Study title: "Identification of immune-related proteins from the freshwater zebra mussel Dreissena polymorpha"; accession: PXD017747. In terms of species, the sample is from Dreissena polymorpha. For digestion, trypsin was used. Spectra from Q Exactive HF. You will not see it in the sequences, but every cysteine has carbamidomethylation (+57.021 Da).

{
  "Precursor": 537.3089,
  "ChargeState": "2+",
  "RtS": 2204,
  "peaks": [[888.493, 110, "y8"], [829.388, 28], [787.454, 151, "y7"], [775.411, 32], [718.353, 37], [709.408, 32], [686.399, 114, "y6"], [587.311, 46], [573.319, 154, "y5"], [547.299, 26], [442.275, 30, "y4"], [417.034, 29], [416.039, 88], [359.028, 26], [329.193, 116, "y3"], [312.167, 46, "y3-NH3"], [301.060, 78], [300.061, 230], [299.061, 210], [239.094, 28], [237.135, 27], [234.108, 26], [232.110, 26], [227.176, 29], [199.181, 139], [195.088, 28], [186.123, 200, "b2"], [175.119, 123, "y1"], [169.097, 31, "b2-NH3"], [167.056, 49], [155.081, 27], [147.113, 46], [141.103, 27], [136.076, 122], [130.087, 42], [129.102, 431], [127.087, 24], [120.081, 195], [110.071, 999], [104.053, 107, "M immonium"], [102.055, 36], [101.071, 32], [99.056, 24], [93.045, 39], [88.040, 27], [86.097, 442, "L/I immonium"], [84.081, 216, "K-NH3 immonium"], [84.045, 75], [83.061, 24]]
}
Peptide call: GKTTLMIPGR
Conf.: 99%
Modifications: none; Chemical formula: C46H84N14O13S; Explained intensity: 35%; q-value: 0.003; Order taken from the database: G1-K2, P8-G9